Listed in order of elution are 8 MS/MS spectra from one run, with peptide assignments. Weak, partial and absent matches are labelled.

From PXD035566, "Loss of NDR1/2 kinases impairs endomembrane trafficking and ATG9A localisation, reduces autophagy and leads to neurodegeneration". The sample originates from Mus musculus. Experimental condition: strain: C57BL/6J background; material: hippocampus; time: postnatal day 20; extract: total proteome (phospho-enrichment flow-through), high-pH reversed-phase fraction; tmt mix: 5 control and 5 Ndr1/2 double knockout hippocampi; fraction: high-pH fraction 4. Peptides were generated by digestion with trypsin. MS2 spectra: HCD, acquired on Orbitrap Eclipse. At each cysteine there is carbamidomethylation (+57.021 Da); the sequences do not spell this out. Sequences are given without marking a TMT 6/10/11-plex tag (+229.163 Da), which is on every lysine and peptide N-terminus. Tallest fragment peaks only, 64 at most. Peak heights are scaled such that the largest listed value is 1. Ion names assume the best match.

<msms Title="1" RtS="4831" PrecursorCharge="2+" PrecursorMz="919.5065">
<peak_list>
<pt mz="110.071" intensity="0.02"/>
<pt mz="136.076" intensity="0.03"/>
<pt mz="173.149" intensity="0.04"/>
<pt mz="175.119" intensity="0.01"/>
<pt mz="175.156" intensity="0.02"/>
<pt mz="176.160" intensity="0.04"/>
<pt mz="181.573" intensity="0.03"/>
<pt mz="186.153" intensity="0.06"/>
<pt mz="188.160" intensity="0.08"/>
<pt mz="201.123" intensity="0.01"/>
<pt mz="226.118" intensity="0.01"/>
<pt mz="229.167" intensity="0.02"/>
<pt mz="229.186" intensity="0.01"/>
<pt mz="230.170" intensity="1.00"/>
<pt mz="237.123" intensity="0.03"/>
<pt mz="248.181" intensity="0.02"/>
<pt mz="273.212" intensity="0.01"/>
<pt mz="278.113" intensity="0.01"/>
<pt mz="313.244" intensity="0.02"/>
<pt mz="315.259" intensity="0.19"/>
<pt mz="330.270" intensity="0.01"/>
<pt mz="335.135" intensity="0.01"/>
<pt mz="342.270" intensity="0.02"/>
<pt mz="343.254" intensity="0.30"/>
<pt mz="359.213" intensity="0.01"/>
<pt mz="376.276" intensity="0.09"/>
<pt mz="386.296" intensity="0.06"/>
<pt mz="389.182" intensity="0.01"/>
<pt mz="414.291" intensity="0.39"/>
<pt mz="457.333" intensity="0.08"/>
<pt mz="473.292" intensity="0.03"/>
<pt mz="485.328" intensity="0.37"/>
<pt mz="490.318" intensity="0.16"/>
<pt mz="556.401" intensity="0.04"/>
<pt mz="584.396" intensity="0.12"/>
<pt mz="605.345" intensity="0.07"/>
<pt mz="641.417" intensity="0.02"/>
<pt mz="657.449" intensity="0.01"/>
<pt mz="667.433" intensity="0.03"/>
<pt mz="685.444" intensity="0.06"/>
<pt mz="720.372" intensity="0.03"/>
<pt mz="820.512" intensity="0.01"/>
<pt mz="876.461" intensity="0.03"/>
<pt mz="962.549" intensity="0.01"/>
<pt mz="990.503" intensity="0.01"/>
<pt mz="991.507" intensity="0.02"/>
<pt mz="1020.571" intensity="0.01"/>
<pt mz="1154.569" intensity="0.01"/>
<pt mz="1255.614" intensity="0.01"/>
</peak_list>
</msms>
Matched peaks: {"376.28": "y1 +K", "490.32": "y2 +N", "605.35": "y3 +N[Deamidated]", "720.37": "y4 +D", "876.46": "y6 +GV", "990.50": "y7 +N", "343.25": "b1 +L", "414.29": "b2 +A", "485.33": "b3 +A", "584.40": "b4 +V", "685.44": "b5 +T", "962.55": "b7 +YN", "473.29": "y2-17", "667.43": "b5-18", "315.26": "a1", "386.30": "a2", "457.33": "a3", "556.40": "a4", "657.45": "a5", "201.12": "internal-VT", "278.11": "internal-YN", "335.14": "internal-YNG", "136.08": "Imm-Y", "230.17": "intact tag"}
Peptide: LAAVTYNGVDN[Deamidated]NK
Confidence in the match: 99%
Not ruled out: none in contention
Protein's organism: Mus musculus
Order not shown by the fragments: G8-V9

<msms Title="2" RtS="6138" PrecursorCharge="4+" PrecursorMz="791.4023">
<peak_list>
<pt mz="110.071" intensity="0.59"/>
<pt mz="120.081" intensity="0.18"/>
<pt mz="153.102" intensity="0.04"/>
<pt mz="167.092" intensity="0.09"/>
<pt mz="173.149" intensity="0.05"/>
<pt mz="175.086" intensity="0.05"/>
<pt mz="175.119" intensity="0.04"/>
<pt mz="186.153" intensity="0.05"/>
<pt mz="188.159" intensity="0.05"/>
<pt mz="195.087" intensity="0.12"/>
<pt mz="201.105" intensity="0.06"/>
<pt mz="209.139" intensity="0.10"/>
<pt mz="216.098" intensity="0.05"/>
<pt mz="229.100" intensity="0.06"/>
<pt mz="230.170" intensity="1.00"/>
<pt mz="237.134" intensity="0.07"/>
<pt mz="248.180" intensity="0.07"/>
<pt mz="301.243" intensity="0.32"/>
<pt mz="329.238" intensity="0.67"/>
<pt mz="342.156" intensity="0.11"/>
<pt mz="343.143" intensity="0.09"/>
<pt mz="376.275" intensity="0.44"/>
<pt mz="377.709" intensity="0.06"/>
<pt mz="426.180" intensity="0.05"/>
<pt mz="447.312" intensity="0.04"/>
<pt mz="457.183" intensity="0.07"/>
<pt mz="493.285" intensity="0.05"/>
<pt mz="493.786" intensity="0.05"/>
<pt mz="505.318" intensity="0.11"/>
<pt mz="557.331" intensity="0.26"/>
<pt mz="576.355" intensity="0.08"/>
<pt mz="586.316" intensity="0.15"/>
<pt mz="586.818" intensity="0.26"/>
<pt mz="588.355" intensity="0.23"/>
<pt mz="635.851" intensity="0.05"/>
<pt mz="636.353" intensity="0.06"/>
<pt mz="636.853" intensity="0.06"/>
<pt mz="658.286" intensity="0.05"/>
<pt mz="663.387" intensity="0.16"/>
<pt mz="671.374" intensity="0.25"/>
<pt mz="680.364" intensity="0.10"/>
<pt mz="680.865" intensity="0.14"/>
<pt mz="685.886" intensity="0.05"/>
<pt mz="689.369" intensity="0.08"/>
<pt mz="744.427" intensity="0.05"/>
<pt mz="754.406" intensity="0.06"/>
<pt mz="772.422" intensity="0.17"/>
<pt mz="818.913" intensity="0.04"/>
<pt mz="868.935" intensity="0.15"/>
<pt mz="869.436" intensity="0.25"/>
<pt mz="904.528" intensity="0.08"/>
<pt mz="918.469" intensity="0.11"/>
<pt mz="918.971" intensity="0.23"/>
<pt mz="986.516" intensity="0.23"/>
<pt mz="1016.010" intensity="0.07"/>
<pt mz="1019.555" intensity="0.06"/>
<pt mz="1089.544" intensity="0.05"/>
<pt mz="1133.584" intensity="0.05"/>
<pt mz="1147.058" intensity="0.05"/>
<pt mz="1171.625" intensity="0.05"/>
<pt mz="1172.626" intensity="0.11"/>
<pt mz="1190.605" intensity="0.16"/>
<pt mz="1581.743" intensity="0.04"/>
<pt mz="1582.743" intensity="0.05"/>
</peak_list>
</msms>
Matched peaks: {"376.28": "y1 +K", "505.32": "y2 +E", "576.36": "y3 +A", "663.39": "y4 +S", "904.53": "y6 +LQ", "1019.56": "y7 +D", "689.37": "y9^2+ +W[Oxidation]R", "868.94": "y12^2+ +TEE", "918.47": "y13^2+ +V", "329.24": "b1 +V", "557.33": "b3 +PM", "671.37": "b4 +N", "772.42": "b5 +T", "986.52": "b7 +VD", "1133.58": "b8 +F", "1190.61": "b9 +G", "680.36": "y9-18^2+", "754.41": "b5-18", "301.24": "a1", "744.43": "a5", "167.09": "internal-GH-28", "195.09": "internal-GH", "201.11": "internal-PM-28", "209.14": "internal-HV-28", "216.10": "internal-NT", "229.10": "internal-PM", "237.13": "internal-HV", "342.16": "internal-FGH", "343.14": "internal-PMN", "457.18": "internal-DFGH", "658.29": "internal-PMNTVD", "110.07": "Imm-H", "120.08": "Imm-F", "230.17": "intact tag", "680.87": "y9-18^2+ isotope", "869.44": "y12^2+ isotope", "918.97": "y13^2+ isotope"}
Peptide: VPMNTVDFGHVTEEW[Oxidation]RDLQSAEK
Confidence in the match: 70%
Not ruled out: none of these (30%)

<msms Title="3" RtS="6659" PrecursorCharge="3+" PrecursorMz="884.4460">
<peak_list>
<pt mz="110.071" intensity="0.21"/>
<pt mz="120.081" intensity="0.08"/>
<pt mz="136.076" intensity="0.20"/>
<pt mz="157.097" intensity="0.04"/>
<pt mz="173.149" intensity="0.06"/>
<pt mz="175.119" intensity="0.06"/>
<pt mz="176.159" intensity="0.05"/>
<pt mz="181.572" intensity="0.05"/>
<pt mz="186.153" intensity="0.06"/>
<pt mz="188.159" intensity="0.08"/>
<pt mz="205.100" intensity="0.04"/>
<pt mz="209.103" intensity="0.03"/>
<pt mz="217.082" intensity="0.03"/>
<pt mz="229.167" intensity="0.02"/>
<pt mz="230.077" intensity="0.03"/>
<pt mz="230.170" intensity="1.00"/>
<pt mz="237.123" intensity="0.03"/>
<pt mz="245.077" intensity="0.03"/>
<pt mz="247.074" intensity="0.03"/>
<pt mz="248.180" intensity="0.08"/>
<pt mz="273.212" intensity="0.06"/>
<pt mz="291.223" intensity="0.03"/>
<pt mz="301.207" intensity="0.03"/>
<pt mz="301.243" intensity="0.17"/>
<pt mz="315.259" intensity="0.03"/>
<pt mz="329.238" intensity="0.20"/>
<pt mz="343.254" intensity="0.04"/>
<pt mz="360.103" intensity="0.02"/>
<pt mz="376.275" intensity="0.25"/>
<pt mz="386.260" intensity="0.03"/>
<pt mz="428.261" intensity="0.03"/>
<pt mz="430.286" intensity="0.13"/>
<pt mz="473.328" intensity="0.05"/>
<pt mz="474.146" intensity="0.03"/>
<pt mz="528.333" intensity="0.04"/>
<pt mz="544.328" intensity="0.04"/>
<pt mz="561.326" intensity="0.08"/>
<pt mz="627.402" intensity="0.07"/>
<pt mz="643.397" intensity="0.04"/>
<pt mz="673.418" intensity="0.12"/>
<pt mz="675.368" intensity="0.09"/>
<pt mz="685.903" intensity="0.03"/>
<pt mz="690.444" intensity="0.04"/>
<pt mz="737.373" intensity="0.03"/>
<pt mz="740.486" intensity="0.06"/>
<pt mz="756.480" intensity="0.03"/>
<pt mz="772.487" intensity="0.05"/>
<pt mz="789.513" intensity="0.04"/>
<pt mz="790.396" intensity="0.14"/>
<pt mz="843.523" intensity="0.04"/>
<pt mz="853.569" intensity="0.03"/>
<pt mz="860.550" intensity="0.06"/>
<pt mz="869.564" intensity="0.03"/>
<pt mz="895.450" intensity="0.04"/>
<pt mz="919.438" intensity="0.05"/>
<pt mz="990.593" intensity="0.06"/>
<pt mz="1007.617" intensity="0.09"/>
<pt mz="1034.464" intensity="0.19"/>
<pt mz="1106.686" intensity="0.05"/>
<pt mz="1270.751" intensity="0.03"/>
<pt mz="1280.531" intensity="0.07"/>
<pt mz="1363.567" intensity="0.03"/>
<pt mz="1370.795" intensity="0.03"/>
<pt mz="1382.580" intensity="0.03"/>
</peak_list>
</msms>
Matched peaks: {"376.28": "y1 +K", "690.44": "y4 +GTR", "789.51": "y5 +V", "860.55": "y6 +A", "1007.62": "y7 +F", "1106.69": "y8 +V", "1370.80": "y10 +TY", "685.90": "y10^2+", "329.24": "b1 +V", "430.29": "b2 +T", "561.33": "b3 +M", "675.37": "b4 +N", "790.40": "b5 +D", "919.44": "b6 +E", "1034.46": "b7 +D", "1280.53": "b9 +MD", "673.42": "y4-17", "772.49": "y5-17", "843.52": "y6-17", "990.59": "y7-17", "1363.57": "b10-18", "301.24": "a1", "157.10": "internal-VG", "217.08": "internal-DT", "230.08": "internal-ND", "245.08": "internal-DE", "247.07": "internal-DM", "360.10": "internal-DED", "474.15": "internal-NDED", "120.08": "Imm-F", "136.08": "Imm-Y", "230.17": "intact tag"}
Peptide: VTMNDEDMDTYVFAVGTRK selected as M+1
Confidence in the match: 99%
Not ruled out: none in contention
Protein's organism: Mus musculus
Order not shown by the fragments: M8-D9, T10-Y11, G16-R18

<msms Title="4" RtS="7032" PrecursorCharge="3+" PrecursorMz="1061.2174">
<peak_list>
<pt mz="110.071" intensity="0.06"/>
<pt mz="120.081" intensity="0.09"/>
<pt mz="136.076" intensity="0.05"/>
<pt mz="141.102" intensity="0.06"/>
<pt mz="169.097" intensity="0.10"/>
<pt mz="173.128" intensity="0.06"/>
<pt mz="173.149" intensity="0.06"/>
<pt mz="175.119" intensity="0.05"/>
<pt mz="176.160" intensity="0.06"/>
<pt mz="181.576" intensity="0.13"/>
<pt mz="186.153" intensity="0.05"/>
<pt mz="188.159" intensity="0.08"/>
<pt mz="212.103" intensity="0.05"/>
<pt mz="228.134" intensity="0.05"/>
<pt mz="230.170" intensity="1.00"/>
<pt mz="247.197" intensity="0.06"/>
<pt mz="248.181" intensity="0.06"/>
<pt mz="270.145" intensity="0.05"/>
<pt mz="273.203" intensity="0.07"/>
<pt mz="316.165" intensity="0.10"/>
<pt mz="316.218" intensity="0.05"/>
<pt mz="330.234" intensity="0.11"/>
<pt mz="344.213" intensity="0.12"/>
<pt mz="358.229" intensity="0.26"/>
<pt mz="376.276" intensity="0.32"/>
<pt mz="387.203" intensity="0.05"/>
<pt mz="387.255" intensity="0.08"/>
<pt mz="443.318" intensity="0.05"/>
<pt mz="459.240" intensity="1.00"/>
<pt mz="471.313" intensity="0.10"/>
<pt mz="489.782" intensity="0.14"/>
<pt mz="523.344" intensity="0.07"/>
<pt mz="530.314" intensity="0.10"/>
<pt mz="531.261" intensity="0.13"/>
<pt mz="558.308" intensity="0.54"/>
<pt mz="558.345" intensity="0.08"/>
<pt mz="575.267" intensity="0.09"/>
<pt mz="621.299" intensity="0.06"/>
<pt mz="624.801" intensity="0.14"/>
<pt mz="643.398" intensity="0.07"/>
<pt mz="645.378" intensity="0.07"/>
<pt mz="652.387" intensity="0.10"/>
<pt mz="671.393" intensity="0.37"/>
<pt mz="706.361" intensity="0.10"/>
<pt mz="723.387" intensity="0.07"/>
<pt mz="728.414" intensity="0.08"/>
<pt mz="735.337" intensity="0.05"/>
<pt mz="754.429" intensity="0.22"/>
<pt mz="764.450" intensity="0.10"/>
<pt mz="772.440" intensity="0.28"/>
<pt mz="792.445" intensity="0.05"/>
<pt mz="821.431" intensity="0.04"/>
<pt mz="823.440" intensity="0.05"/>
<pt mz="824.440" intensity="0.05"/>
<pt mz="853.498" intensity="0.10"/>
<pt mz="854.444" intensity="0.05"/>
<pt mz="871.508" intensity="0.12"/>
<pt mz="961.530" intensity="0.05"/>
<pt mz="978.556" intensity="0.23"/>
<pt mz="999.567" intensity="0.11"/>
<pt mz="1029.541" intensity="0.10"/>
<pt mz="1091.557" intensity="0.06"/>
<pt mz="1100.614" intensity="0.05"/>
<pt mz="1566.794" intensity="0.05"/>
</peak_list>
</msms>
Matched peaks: {"376.28": "y1 +K", "723.39": "y3 +W[Dioxidation]E", "978.56": "y5 +VR", "489.78": "y5^2+", "1566.79": "y11", "344.21": "b1 +N", "459.24": "b2 +D", "558.31": "b3 +V", "671.39": "b4 +I", "772.44": "b5 +T", "871.51": "b6 +V", "999.57": "b7 +Q", "1100.61": "b8 +T", "706.36": "y3-17", "961.53": "y5-17", "754.43": "b5-18", "853.50": "b6-18", "316.22": "a1", "530.31": "a3", "643.40": "a4", "141.10": "internal-PA-28", "169.10": "internal-PA", "228.13": "internal-VQ", "270.15": "internal-TPA", "316.17": "internal-PAF", "387.20": "internal-PAFA", "120.08": "Imm-F", "230.17": "intact tag"}
Peptide: NDVITVQTPAFAESVTEGDVRW[Dioxidation]EK
Confidence in the match: 90%
Not ruled out: none in contention
Protein's organism: Mus musculus
Order not shown by the fragments: P9-E13, S14-D19, V20-R21, W22-E23

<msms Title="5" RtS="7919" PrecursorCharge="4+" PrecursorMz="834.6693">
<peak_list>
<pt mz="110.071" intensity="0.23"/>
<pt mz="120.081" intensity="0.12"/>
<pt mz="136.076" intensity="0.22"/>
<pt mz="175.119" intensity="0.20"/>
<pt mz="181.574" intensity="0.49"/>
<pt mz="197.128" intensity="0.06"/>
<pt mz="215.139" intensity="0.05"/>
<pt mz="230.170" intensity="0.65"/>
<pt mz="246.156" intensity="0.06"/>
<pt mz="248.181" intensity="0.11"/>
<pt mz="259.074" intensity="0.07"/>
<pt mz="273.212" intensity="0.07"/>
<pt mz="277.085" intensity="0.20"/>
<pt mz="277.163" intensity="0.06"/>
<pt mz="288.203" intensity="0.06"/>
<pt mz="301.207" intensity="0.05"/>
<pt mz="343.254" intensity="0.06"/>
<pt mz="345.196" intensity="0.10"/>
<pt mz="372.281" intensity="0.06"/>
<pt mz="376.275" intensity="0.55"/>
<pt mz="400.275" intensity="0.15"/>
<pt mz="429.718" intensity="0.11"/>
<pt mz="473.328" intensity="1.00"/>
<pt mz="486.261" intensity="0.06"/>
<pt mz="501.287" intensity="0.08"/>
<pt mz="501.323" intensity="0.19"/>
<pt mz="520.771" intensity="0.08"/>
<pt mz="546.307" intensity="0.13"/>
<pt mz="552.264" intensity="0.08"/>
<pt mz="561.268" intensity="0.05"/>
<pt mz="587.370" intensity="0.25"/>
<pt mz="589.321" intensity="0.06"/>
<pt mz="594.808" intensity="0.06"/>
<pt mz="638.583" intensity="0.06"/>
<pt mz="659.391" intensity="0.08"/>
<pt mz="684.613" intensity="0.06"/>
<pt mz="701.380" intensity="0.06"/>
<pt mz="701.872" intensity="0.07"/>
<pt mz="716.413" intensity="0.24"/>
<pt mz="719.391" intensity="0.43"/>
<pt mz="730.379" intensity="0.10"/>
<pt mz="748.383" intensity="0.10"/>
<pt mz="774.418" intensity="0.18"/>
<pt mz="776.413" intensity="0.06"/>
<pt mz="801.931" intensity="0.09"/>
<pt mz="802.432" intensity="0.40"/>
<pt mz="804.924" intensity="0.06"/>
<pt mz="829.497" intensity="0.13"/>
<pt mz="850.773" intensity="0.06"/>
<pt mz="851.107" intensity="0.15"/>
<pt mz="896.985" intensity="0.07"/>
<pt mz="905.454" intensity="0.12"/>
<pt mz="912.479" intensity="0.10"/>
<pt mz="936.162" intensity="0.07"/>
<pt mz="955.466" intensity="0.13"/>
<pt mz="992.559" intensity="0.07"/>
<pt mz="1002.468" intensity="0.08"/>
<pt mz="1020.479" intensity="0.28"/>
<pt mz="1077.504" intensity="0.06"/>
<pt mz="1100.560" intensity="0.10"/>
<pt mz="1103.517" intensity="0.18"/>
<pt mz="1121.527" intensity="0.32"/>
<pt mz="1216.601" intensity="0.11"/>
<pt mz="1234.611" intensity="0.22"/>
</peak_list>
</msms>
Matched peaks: {"175.12": "y1 +R", "246.16": "y2 +A", "748.38": "y12^2+", "804.92": "y13^2+ +L", "896.99": "y15^2+ +AL", "546.31": "b3 +TNT", "659.39": "b4 +L", "774.42": "b5 +D", "1216.60": "b10-64", "110.07": "Imm-H", "120.08": "Imm-F", "230.17": "intact tag"}
Peptide: TNTLDM[Oxidation]QSSGFDALLHEVQEIRETQAR selected as M+1
Confidence in the match: 90%
Not ruled out: none in contention
Protein's organism: Mus musculus
Order not shown by the fragments: T1-T3, M6-D12, A13-L14, H16-Q25

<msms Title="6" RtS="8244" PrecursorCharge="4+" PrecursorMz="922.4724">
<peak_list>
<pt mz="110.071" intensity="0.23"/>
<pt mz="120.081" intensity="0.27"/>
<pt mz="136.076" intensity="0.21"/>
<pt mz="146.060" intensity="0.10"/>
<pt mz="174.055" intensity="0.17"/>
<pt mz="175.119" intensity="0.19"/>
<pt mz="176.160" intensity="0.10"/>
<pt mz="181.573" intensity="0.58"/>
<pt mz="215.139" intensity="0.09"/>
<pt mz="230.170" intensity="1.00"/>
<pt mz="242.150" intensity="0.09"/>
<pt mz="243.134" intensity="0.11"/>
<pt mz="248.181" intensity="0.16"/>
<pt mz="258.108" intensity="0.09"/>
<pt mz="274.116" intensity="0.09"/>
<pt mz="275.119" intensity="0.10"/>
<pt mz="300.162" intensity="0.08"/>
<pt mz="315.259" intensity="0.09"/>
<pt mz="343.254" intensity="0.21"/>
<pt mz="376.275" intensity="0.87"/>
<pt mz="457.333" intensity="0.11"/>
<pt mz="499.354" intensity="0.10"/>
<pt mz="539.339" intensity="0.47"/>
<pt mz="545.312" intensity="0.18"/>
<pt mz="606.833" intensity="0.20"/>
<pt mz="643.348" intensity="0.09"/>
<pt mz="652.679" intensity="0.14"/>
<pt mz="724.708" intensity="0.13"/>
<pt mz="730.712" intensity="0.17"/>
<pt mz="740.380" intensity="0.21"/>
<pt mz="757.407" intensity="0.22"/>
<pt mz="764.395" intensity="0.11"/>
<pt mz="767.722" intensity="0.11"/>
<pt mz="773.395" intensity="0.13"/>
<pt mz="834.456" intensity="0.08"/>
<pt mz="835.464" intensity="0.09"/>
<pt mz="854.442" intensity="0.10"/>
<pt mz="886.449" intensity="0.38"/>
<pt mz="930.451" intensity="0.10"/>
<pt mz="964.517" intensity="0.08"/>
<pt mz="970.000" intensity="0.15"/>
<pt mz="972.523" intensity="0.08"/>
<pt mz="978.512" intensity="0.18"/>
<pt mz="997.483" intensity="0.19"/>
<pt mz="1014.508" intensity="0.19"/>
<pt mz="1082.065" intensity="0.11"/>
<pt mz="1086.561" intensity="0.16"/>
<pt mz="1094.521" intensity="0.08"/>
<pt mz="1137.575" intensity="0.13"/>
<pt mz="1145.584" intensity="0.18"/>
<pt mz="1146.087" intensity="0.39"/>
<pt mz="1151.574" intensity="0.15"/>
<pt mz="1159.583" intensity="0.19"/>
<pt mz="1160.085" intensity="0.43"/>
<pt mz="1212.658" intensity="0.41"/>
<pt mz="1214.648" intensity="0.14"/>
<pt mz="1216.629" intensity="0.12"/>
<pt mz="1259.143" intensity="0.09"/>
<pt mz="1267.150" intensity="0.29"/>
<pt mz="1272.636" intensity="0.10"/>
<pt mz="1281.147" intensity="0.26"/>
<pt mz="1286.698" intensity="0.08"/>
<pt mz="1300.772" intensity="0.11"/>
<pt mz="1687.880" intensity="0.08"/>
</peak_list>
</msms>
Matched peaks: {"376.28": "y1 +K", "539.34": "y2 +Y", "757.41": "y3 +W[Dioxidation]", "886.45": "y4 +E", "1014.51": "y5 +Q", "343.25": "b1 +L", "499.35": "b2 +R", "1212.66": "b8", "606.83": "b8^2+", "1159.58": "b17^2+", "773.40": "b17^3+", "740.38": "y3-17", "997.48": "y5-17", "1094.52": "y15-18^2+", "315.26": "a1", "120.08": "Imm-F", "136.08": "Imm-Y", "230.17": "intact tag", "1160.09": "b17^2+ isotope"}
Peptide: LRPEMLQDLRENTEFSELELQEW[Dioxidation]YK
Confidence in the match: 40%
Not ruled out: none of these (60%)

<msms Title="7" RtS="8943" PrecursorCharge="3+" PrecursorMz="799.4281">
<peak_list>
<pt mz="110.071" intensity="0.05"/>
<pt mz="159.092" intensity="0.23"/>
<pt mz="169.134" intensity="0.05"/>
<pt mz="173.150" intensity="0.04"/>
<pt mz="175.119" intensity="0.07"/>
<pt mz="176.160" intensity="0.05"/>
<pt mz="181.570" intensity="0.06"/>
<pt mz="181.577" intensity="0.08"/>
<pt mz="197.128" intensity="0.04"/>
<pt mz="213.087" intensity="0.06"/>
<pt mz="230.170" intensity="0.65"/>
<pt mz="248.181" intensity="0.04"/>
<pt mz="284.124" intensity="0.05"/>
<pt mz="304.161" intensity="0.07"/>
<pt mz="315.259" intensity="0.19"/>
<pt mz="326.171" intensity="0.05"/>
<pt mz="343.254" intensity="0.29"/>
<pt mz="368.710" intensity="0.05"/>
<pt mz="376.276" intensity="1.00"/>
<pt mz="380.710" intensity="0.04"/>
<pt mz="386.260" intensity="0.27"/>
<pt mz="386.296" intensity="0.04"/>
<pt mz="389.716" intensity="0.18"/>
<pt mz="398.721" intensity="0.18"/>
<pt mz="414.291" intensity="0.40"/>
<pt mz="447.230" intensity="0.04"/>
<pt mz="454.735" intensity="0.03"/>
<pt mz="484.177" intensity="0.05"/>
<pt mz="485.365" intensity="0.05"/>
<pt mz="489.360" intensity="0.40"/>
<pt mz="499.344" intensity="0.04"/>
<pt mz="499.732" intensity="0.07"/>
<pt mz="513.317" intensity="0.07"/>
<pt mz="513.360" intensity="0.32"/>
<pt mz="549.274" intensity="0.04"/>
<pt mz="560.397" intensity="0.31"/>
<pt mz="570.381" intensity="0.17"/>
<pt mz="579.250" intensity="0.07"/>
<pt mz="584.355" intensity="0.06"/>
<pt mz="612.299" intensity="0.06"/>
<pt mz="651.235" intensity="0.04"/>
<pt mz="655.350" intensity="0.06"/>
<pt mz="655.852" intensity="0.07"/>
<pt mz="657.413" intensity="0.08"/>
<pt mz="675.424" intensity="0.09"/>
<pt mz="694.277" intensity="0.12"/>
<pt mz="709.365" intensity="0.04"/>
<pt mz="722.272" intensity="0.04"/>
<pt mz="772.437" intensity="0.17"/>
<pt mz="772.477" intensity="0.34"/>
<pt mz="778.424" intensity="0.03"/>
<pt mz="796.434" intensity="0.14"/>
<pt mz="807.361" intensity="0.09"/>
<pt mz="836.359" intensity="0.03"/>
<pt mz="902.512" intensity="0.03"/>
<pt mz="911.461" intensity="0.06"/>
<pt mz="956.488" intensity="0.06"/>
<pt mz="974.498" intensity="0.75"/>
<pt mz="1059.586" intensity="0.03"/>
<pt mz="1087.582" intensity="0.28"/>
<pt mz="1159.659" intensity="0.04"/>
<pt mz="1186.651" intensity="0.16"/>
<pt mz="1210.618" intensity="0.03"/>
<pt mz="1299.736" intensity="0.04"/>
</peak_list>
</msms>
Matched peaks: {"376.28": "y1 +K", "489.36": "y2 +L", "560.40": "y3 +A", "675.42": "y4 +D", "772.48": "y5 +P", "911.46": "y6 +D[Cation:Al]", "549.27": "y7^2+ +W", "1210.62": "y8 +I", "655.35": "y9^2+ +V", "343.25": "b1 +I", "414.29": "b2 +A", "513.36": "b3 +V", "570.38": "b4 +G", "657.41": "b5 +S", "772.44": "b6 +D", "974.50": "b8 +SD", "1087.58": "b9 +L", "1186.65": "b10 +V", "1299.74": "b11 +I", "447.23": "y6-18^2+", "956.49": "b8-18", "315.26": "a1", "386.30": "a2", "485.37": "a3", "1059.59": "a9", "213.09": "internal-PD", "284.12": "internal-PDA", "159.09": "Imm-W", "230.17": "intact tag", "655.85": "y9^2+ isotope"}
Peptide: IAVGSDSDLVIWDPDALK with an aluminium ion in place of three protons (+23.958 Da); the site is not settled
Confidence in the match: 90%
Not ruled out: none in contention
Protein's organism: Mus musculus

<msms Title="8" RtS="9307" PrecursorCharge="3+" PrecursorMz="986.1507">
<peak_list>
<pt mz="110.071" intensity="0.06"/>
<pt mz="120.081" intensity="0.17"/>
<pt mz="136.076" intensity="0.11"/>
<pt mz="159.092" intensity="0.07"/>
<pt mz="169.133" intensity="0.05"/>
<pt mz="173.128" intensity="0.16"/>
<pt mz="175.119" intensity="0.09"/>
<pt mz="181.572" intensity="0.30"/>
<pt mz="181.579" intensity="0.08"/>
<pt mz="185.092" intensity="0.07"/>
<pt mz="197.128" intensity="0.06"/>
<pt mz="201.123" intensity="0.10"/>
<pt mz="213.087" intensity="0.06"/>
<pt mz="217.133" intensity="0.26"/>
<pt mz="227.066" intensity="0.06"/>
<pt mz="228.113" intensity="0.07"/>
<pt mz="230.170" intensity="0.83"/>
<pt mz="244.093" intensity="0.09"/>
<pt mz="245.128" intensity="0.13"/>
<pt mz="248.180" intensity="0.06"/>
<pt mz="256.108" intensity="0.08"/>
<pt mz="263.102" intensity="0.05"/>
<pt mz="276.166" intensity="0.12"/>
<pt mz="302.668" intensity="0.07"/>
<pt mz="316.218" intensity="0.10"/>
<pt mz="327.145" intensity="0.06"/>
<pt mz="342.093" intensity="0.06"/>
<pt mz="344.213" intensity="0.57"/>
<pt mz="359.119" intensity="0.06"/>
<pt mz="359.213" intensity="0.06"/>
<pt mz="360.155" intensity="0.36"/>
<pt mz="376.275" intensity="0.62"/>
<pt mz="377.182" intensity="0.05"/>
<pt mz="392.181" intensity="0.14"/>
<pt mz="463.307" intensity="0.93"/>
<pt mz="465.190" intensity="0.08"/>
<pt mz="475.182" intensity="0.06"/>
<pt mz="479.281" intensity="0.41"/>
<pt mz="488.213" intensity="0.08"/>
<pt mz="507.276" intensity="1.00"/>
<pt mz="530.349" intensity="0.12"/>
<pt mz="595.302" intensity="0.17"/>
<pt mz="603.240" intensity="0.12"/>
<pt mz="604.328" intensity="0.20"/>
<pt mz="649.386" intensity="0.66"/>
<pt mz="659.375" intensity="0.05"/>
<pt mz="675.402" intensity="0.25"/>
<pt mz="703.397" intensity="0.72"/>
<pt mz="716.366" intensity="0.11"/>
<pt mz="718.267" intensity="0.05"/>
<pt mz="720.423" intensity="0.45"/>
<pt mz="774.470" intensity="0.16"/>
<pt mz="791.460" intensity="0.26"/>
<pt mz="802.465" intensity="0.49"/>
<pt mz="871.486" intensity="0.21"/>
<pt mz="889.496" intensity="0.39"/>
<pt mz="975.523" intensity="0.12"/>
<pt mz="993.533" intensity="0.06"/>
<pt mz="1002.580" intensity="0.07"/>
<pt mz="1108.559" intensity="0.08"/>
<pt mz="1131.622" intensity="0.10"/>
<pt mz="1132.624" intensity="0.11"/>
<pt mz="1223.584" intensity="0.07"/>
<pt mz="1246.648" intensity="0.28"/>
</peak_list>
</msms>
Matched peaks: {"376.28": "y1 +K", "463.31": "y2 +S", "649.39": "y3 +W", "720.42": "y4 +A", "791.46": "y5 +A", "993.53": "y6 +W[Oxidation]", "1108.56": "y7 +D", "1223.58": "y8 +D", "344.21": "b1 +N", "507.28": "b2 +Y", "604.33": "b3 +P", "703.40": "b4 +V", "802.47": "b5 +V", "889.50": "b6 +S", "1002.58": "b7 +I", "1131.62": "b8 +E", "1246.65": "b9 +D", "975.52": "y6-18", "871.49": "b6-18", "316.22": "a1", "479.28": "a2", "675.40": "a4", "774.47": "a5", "169.13": "internal-PV-28", "173.13": "internal-SI-28", "185.09": "internal-DP-28", "197.13": "internal-PV", "201.12": "internal-SI", "213.09": "internal-DP", "217.13": "internal-PF-28", "244.09": "internal-DQ", "245.13": "internal-PF", "263.10": "internal-FD", "359.12": "internal-DQD", "360.16": "internal-DPF", "475.18": "internal-DPFD", "488.21": "internal-PFDQ", "603.24": "internal-PFDQD", "718.27": "internal-PFDQDD", "120.08": "Imm-F", "136.08": "Imm-Y", "159.09": "Imm-W", "230.17": "intact tag", "1132.62": "b8 isotope"}
Peptide: NYPVVSIEDPFDQDDW[Oxidation]AAWSK
Confidence in the match: 75%
Not ruled out: none of these (25%)